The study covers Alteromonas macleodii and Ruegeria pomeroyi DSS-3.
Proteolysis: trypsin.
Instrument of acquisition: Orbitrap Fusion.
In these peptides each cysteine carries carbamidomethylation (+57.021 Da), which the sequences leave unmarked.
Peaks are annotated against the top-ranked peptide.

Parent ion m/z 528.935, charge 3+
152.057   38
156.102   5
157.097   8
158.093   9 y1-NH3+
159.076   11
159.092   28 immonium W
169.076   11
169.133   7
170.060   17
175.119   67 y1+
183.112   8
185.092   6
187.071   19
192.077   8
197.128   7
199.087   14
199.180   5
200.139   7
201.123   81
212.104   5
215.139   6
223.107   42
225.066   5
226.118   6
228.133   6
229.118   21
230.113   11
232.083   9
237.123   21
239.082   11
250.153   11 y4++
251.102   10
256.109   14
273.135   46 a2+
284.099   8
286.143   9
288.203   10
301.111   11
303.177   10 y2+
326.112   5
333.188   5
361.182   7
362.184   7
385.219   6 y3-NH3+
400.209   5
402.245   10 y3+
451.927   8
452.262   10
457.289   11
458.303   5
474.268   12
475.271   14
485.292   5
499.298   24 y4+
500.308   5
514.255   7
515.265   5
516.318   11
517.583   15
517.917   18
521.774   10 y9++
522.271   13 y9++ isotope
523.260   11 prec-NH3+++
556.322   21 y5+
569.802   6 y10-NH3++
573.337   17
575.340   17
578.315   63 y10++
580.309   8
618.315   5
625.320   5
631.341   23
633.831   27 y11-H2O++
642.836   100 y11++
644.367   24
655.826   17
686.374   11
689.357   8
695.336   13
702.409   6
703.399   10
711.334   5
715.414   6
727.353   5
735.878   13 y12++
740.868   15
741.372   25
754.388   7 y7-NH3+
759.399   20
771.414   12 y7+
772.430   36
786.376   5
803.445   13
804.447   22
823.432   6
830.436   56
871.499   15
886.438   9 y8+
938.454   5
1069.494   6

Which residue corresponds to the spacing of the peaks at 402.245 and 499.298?
The spacing comes out at 97.053. That corresponds to proline (P), residue mass 97.053.

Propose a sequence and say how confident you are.
NWELRDQSGPVQR - secure, 99%
Further peaks fit a co-eluting peptide: KGDIVMDKDEYIR (3+, m/z 527.94): 288.20 = y2+, 580.31 = y4+, 695.34 = y5+, 823.43 = y6+, 938.45 = y7+, 1069.49 = y8+